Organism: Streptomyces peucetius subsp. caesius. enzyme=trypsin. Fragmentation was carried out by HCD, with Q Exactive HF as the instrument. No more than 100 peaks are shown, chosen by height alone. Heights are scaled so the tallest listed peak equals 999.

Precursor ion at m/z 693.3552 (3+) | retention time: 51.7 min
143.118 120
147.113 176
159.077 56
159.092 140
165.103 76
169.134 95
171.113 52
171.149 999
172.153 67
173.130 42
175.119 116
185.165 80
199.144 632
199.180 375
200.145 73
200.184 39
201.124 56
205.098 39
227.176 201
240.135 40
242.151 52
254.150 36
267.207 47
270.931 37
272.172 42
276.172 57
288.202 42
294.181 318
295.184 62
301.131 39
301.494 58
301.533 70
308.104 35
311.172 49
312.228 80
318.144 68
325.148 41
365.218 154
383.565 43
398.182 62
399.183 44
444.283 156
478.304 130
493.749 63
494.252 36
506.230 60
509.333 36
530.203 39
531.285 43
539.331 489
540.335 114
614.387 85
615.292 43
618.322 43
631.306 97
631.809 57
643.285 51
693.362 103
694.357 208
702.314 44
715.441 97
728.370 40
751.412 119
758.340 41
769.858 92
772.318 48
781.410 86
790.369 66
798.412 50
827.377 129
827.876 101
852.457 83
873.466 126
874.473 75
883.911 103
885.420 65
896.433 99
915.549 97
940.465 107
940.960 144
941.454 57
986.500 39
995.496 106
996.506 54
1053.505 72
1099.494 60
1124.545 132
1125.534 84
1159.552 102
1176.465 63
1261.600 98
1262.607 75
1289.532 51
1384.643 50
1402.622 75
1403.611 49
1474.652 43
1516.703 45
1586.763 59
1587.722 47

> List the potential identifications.
#1 VVLLDGGYHEVDSSELAFK, probability 0.99

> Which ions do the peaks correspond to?
147.11  y1
171.15  a2
172.15  a2 isotope
199.14  b2
276.17  y2-H2O
294.18  y2
295.18  y2 isotope
312.23  b3
365.22  y3
478.30  y4
631.31  y11(2+)
631.81  y11(2+) isotope
769.86  y14(2+)
781.41  y7
827.38  y15(2+)
827.88  y15(2+) isotope
883.91  y16(2+)
896.43  y8
940.47  y17(2+)
940.96  y17(2+) isotope
941.45  y17(2+) 2nd isotope
995.50  y9
996.51  y9 isotope
1124.55  y10
1261.60  y11
1262.61  y11 isotope